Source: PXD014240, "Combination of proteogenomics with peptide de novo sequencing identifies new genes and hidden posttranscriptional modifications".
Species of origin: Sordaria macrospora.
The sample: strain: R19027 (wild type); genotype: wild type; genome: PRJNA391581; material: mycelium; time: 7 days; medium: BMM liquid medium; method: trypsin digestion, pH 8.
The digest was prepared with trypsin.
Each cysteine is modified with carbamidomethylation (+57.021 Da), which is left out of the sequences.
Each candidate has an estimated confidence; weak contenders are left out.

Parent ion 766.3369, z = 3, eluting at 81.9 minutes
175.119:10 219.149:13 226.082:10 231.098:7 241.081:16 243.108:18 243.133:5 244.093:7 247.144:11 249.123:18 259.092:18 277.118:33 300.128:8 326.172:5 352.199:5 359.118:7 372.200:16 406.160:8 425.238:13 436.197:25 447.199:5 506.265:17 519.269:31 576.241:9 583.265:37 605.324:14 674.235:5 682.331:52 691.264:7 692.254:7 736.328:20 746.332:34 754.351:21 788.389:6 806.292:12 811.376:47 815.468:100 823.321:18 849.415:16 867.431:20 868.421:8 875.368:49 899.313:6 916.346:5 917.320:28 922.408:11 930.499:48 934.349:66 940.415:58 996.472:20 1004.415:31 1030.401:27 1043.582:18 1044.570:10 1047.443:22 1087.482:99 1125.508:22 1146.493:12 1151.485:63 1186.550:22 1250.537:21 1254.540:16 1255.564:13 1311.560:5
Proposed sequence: NQGFEDDQIVFEEYFNM[Oxidation]R, 90%
Elemental formula: C101H141N25O35S
Matched intensity: 60%
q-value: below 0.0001
Source protein: 5-oxoprolinase (SMACR_03136, A0A8S8ZXX1)
Species: Sordaria macrospora
Precursor neutral mass: 2295.989 Da
Residues whose order the peaks leave open: N1-Q2, N16-M17
Fragment matches: 1087.48 y8-CH4SO, 934.35 b8, 1151.49 y8, 940.42 y7-CH4SO, 682.33 y10²⁺, 875.37 y6, 811.38 y6-CH4SO, 583.27 y4, 746.33 y5, 1004.42 y7, 519.27 y4-CH4SO, 917.32 b8-NH3, 1030.40 b9-NH3, 436.20 y3, 1047.44 b9, 1186.55 y9-CH4SO, 1250.54 y9, 243.11 b2, 372.20 y3-CH4SO, 1146.49 b10, 806.29 b7, 175.12 y1, 226.08 b2-NH3, 576.24 b5, 300.13 b3, 406.16 int FEE, 691.26 b6, 359.12 int DDQ, 916.35 b8-H2O, 447.20 b4, 674.24 b6-NH3